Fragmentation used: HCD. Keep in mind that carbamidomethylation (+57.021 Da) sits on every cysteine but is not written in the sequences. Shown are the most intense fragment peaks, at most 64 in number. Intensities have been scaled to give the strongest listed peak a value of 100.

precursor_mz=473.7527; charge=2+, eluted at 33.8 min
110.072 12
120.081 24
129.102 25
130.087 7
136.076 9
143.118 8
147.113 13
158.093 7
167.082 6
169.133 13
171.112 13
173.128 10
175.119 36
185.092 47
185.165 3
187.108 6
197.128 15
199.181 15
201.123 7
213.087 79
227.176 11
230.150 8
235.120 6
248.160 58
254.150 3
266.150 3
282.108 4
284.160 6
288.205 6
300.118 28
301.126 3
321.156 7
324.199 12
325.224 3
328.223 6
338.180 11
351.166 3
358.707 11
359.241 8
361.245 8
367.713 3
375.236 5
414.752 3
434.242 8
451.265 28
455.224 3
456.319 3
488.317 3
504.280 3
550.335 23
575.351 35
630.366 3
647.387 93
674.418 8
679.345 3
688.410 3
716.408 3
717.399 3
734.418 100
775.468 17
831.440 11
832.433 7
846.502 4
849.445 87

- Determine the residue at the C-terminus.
  R, that is, arginine.

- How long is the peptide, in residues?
  It has 8 residues.

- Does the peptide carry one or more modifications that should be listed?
  Nope.

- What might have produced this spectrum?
  PDSPVLYR - 99%

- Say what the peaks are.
  136.076,immonium Y
158.093,y1-NH3
169.133,int(PV-CO)
175.119,y1
185.092,a2
197.128,int(PV)
213.087,b2
266.150,int(SPV-H2O)
282.108,b3-H2O
284.160,int(SPV)
300.118,b3
321.156,y2-NH3
324.199,y5++
338.180,y2
358.707,y6-H2O++
367.713,y6++
434.242,y3-NH3
451.265,y3
550.335,y4
630.366,y5-NH3
647.387,y5
716.408,y6-H2O
717.399,y6-NH3
734.418,y6
831.440,y7-H2O
849.445,y7

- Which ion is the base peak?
  Peak at m/z 734.418, assigned y6: the last 6 residues (SPVLYR), charge 1+.

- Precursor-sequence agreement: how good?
  By calculation the m/z is 473.7533, which means an error of -1.2 ppm.